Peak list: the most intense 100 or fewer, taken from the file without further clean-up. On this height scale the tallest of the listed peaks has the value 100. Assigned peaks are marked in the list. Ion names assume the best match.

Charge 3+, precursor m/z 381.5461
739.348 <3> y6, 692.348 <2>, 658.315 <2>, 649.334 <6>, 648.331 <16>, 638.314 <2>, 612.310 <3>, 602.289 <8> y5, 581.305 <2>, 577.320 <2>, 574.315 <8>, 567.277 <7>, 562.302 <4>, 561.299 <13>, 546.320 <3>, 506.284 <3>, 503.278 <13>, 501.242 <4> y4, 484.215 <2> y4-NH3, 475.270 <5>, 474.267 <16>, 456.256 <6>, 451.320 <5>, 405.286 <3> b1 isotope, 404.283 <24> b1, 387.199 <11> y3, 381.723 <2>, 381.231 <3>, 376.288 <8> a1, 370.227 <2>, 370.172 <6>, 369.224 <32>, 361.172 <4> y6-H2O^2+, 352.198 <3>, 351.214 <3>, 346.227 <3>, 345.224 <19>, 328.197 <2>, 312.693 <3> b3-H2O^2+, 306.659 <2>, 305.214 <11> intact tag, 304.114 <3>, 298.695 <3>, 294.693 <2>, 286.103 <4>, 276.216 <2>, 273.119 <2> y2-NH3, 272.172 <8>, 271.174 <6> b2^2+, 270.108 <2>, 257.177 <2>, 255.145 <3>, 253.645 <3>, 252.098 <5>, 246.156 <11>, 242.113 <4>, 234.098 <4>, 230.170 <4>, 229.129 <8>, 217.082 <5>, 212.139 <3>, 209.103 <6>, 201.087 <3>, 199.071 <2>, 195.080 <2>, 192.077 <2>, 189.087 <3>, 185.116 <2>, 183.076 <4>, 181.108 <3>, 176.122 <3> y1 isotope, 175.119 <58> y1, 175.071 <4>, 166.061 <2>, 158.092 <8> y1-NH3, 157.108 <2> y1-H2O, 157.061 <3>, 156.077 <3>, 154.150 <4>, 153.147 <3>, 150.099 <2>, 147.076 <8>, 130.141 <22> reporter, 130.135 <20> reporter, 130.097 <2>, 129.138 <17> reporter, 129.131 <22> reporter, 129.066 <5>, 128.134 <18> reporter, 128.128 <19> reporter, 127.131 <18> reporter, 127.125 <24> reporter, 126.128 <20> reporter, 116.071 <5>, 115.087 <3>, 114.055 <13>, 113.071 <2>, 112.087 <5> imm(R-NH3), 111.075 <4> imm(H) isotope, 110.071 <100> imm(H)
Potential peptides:
1. (+304.21)-VHTNPDR (firm)
Chemical formula: C42[13C]7H80N14[15N]2O15
Precursor mass error: +0.0 ppm
Matched intensity: 56%
Bond coverage: 5 of 6
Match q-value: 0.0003
From protein: Integrin alpha-9 (ITGA9, Q13797)
Taxon: Homo sapiens
Measured neutral mass: 1141.616 Da
Residues the ladder does not order: P5-D6
Further peaks fit a co-eluting peptide: (+304.21)-M(+15.99)DAHPPR (3+), giving y2 272.172, y3 369.224, y4 506.284, b2 567.277, y5 577.320, b3 638.314, y6 692.348

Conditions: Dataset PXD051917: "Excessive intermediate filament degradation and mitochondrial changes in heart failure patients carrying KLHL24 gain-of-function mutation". The sample analysed here came from Homo sapiens. The protease used was trypsin. Spectra from Orbitrap Exploris 480, fragmentation method HCD.